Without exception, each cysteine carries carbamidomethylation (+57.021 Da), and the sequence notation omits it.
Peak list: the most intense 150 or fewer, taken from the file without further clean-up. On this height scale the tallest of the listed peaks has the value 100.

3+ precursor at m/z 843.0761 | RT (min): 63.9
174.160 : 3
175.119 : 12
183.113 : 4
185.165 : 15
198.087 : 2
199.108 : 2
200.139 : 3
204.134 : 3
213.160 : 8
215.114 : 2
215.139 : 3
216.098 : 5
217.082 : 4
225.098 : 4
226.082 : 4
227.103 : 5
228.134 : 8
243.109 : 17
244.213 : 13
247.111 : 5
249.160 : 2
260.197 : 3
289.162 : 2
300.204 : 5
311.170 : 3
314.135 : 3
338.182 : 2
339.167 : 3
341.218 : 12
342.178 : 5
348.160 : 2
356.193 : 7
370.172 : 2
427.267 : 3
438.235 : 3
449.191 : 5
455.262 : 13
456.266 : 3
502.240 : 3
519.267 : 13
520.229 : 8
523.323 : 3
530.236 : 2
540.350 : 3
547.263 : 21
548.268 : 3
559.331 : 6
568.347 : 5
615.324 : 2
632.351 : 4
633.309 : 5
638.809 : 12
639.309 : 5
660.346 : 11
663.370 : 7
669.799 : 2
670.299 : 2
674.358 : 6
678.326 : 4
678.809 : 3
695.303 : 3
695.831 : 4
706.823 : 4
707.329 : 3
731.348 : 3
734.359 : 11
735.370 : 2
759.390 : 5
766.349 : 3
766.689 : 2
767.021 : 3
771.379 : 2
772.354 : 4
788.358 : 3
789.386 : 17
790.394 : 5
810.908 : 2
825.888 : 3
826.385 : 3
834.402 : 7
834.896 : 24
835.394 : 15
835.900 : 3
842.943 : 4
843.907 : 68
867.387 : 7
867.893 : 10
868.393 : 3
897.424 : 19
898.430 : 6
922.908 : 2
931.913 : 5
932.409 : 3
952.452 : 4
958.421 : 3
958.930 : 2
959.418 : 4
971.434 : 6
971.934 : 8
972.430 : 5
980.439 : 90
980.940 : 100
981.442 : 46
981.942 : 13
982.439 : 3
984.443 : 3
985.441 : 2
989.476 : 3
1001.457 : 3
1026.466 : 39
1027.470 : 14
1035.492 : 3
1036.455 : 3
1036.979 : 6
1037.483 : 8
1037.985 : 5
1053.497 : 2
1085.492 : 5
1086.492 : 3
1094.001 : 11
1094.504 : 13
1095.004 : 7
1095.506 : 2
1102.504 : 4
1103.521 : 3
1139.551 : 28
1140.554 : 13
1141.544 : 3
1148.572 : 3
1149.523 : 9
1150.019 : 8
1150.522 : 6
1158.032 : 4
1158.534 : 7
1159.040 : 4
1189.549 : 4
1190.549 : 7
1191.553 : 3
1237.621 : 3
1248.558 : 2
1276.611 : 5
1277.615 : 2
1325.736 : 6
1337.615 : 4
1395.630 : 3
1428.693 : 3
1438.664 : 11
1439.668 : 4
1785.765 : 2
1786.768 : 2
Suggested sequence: IVQNIPESAYFYTPDDDRVER
Est. probability: 0.99
Mods: none
Chemical formula: C112H167N29O38
Theoretical neutral mass: 2526.2027 Da
Precursor mass error: +1.5 ppm
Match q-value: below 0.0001
Protein's organism: Entamoeba histolytica
Fragment matches: y1 at 175.119, a2 at 185.165, b2 at 213.160, internal PES at 314.135, b3 at 341.218, internal VQN at 342.178, internal QNI at 356.193, a4 at 427.267, b4-NH3 at 438.235, b4 at 455.262, b4 iso1 at 456.266, a5 at 540.350, y4 at 559.331, b5 at 568.347, y5 at 674.358, internal PESAYF at 695.303, y11 2+ at 706.823, y11 2+ iso1 at 707.329, y6-H2O at 771.379, y6-NH3 at 772.354, y12 2+ at 788.358, y6 at 789.386, y6 iso1 at 790.394, y14 2+ at 867.387, y14 2+ iso1 at 867.893, y14 2+ iso2 at 868.393, y15-H2O 2+ at 922.908, y15 2+ at 931.913, y15 2+ iso1 at 932.409, y16-H2O 2+ at 971.434, y16-NH3 2+ at 971.934, y16-NH3 2+ iso1 at 972.430, y16 2+ at 980.439, y16 2+ iso1 at 980.940, y16 2+ iso2 at 981.442, y16 2+ iso3 at 981.942, y8-NH3 at 984.443, y8-NH3 iso1 at 985.441, y8 at 1001.457, y17 2+ at 1036.979, y17 2+ iso1 at 1037.483, y17 2+ iso2 at 1037.985, y9-NH3 at 1085.492, y9-NH3 iso1 at 1086.492, y18 2+ at 1094.001, y18 2+ iso1 at 1094.504, y18 2+ iso2 at 1095.004, y18 2+ iso3 at 1095.506, y9 at 1102.504, b19-H2O 2+ at 1103.521, y19-NH3 2+ at 1149.523, y19-NH3 2+ iso1 at 1150.019, y19-NH3 2+ iso2 at 1150.522, y19 2+ at 1158.032, y19 2+ iso1 at 1158.534, y19 2+ iso2 at 1159.040, y10-NH3 at 1248.558, y11-NH3 at 1395.630

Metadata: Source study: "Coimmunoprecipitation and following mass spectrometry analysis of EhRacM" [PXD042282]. Taxon: Entamoeba histolytica HM-1:IMSS. Sample details: strain: HM-1:IMSS; material: trophozoites; genotype: HA-EhRacM overexpression; treatment: DSP crosslinking; medium: BIS medium; extract: anti-HA co-immunoprecipitation eluate. Proteins were cut into peptides with trypsin. The instrument in this experiment was Orbitrap Fusion Lumos.